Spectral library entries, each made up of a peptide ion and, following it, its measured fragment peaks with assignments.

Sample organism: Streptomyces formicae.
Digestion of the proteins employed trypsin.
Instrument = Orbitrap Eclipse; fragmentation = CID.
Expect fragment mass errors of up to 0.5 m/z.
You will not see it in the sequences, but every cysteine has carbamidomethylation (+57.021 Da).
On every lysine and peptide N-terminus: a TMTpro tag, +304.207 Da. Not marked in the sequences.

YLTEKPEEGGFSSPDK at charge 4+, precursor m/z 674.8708
peak 332.18 45 (y3++)
peak 332.77 12
peak 356.01 2
peak 366.67 2
peak 375.69 10 (y4++)
peak 376.18 2
peak 388.27 2
peak 401.16 12
peak 401.69 5
peak 418.17 2
peak 419.14 4
peak 451.23 7 (y1)
peak 452.26 3 (y1 isotope)
peak 453.18 3
peak 470.11 2
peak 492.69 2
peak 508.32 2
peak 511.27 2
peak 527.87 2
peak 533.83 6
peak 547.03 3
peak 552.71 3
peak 553.19 2
peak 565.46 4
peak 566.36 15 (y2)
peak 567.32 4 (y2 isotope)
peak 571.67 8
peak 572.12 13
peak 574.56 1
peak 581.39 2 (b2)
peak 588.24 2
peak 589.34 5
peak 590.47 2
peak 611.38 5
peak 613.40 4
peak 614.87 4
peak 620.57 19
peak 621.08 32
peak 622.36 77 (b5++)
peak 622.86 55
peak 623.42 13
peak 643.79 13
peak 648.52 4
peak 649.79 15
peak 657.31 4
peak 658.21 4
peak 661.66 20
peak 662.42 5
peak 663.43 100 (y3)
peak 664.42 31 (y3 isotope)
peak 665.27 5
peak 666.18 99
peak 686.26 4
peak 709.82 2
peak 727.31 6
peak 727.86 3
peak 735.39 6
peak 735.90 4
peak 736.34 2
peak 743.63 2
peak 750.40 7 (y4)
peak 751.43 3 (y4 isotope)
peak 755.30 2
peak 773.31 5
peak 774.20 3
peak 791.31 2
peak 799.92 9 (b8++)
peak 800.46 9
peak 801.29 7
peak 802.28 2
peak 811.35 4 (b4)
peak 828.45 2
peak 829.00 5
peak 829.43 2
peak 837.42 5 (y5)
peak 838.29 2 (y5 isotope)
peak 856.93 23 (b10++)
peak 857.46 14
peak 857.93 5
peak 896.37 1
peak 930.43 21 (b11++)
peak 930.96 19
peak 931.49 8
peak 932.02 2
peak 934.85 1
peak 964.96 3
peak 965.43 3
peak 973.95 10
peak 974.52 17 (b12++)
peak 974.99 6
peak 1008.49 2
peak 1009.00 6
peak 1009.43 2
peak 1017.47 29
peak 1017.97 43 (b13++)
peak 1018.47 16
peak 1018.90 4
peak 1019.51 2
peak 1072.50 2
peak 1073.50 3
Posterior probability: 99%

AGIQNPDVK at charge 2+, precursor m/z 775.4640
peak 230.10 2
peak 305.09 7
peak 348.24 5 (a1)
peak 376.25 27 (b1)
peak 418.30 4
peak 433.22 14 (b2)
peak 451.25 52 (y1)
peak 451.87 3
peak 518.39 13 (a3)
peak 546.35 38 (b3)
peak 547.14 3
peak 548.37 2
peak 550.37 96 (y2)
peak 551.27 9 (y2 isotope)
peak 591.41 3
peak 619.62 2
peak 623.28 3
peak 633.97 2
peak 646.48 5
peak 647.36 2
peak 648.50 2
peak 660.92 2
peak 661.59 2
peak 665.38 10 (y3)
peak 673.41 3
peak 674.45 52 (b4)
peak 675.41 8 (b4 isotope)
peak 683.27 3
peak 689.91 4
peak 691.42 4
peak 697.82 2
peak 698.32 2
peak 702.31 12
peak 702.97 54
peak 743.42 4
peak 744.34 8
peak 747.39 6
peak 749.30 8
peak 752.92 5
peak 753.48 7
peak 754.34 4
peak 757.31 9
peak 757.65 7
peak 757.97 5
peak 758.36 6
peak 760.44 8 (a5)
peak 762.46 89 (y4)
peak 763.50 12 (y4 isotope)
peak 766.45 29
peak 766.93 32 (precursor-H2O++)
peak 788.44 73 (b5)
peak 789.39 11 (b5 isotope)
peak 859.41 6 (y5-NH3)
peak 860.03 3
peak 860.53 4
peak 861.63 2
peak 876.42 47 (y5)
peak 876.94 2
peak 877.47 5
peak 885.50 4 (b6)
peak 902.54 2
peak 983.44 4 (b7-NH3)
peak 986.47 5 (y6-H2O)
peak 987.49 17 (y6-NH3)
peak 1000.14 2
peak 1000.56 100 (b7)
peak 1001.49 16 (b7 isotope)
peak 1004.57 30 (y6)
peak 1005.54 5 (y6 isotope)
peak 1015.42 4
peak 1071.48 3
peak 1099.58 54 (b8)
peak 1100.56 8
peak 1117.65 11 (y7)
peak 1132.43 6
peak 1132.79 3
peak 1174.63 42 (y8)
peak 1175.21 2
peak 1175.67 4
peak 1245.67 8
peak 1276.73 2
peak 1317.66 3
peak 1318.74 6
peak 1320.76 20
peak 1371.76 2
peak 1372.64 4
peak 1374.63 3
peak 1375.67 7
peak 1376.71 5
peak 1377.69 3
peak 1388.72 14
peak 1389.78 65
peak 1390.69 17
peak 1391.67 25
peak 1392.74 75
peak 1393.76 54
peak 1394.74 44
peak 1395.74 26
peak 1396.74 3
peak 1420.85 2
Posterior probability: 99%